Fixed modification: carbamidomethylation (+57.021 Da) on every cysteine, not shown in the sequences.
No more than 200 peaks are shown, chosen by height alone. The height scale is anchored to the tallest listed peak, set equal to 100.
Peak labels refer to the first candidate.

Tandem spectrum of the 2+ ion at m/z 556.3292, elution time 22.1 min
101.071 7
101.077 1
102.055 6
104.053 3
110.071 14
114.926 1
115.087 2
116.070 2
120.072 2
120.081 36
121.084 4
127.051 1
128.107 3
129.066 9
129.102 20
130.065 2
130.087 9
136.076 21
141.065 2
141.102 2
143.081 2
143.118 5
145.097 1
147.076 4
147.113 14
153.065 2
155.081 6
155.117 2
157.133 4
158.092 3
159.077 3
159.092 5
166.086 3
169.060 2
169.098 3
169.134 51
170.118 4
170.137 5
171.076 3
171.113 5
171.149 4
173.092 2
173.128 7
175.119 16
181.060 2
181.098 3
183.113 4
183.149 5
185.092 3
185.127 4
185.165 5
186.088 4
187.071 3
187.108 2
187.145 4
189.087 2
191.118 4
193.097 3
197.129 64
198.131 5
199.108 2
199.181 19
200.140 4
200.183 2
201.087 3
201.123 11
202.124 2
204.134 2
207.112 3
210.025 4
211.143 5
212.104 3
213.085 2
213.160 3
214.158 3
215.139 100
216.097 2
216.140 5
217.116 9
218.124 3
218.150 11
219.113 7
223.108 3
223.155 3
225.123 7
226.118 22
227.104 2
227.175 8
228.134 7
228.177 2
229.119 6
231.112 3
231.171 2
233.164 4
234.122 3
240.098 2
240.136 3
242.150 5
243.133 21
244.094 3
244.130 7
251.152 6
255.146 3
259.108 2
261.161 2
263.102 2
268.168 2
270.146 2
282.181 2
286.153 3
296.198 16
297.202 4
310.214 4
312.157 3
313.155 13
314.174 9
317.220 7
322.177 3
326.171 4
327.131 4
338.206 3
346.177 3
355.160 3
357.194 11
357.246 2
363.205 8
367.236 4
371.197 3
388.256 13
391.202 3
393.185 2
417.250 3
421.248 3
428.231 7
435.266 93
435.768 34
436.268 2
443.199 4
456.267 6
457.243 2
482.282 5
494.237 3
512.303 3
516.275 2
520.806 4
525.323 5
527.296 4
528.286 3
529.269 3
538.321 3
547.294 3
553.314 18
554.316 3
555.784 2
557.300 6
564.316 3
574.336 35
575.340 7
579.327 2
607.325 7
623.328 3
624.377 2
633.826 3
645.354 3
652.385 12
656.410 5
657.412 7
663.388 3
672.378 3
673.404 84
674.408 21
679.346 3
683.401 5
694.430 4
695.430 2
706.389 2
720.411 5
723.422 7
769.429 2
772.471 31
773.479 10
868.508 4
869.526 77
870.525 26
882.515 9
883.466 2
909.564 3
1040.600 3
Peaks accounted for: 147.113 y1 +K, 218.150 y2 +A, 317.220 y3 +V, 388.256 y4 +A, 574.336 y5 +W, 673.404 y6 +V, 772.471 y7 +V, 869.526 y8 +P, 435.266 y8++, 243.133 b2 +EI, 538.321 b5 +PVV, 129.102 y1-H2O, 130.087 y1-NH3, 200.140 y2-H2O, 201.123 y2-NH3, 225.123 b2-H2O, 322.177 b3-H2O, 421.248 b4-H2O, 706.389 b6-H2O, 102.055 a1, 215.139 a2, 143.118 AV-CO internal, 169.134 PV-CO internal, 171.113 AV internal, 183.149 IP-CO internal, 197.129 PV internal, 211.143 IP internal, 242.150 AVA internal, 296.198 PVV internal, 310.214 IPV internal, 357.194 VWA internal, 428.231 WAVA internal, 553.314 PVVWA internal, 652.385 PVVWAV internal, 159.092 W immonium, 170.137 PV-CO internal iso1, 198.131 PV internal iso1, 202.124 y2-NH3 iso1, 216.140 a2 iso1, 297.202 PVV internal iso1, 435.768 y8++ iso1, 436.268 y8++ iso2, 554.316 PVVWA internal iso1, 575.340 y5 iso1, 674.408 y6 iso1, 773.479 y7 iso1, 870.525 y8 iso1
Candidates:
  EIPVVWAVAK - 0.99
Formula: C54H86N12O13 | Theoretical neutral mass: 1110.6437 Da | Intensity explained: 59% | Bond coverage: 8 of 9 | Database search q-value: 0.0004 | Protein's organism: Vibrio cholerae

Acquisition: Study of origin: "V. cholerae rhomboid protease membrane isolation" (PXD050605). Species sampled: Vibrio cholerae O1 biovar El Tor str. N16961. Proteolysis: trypsin. Spectrometer: Orbitrap Fusion Lumos.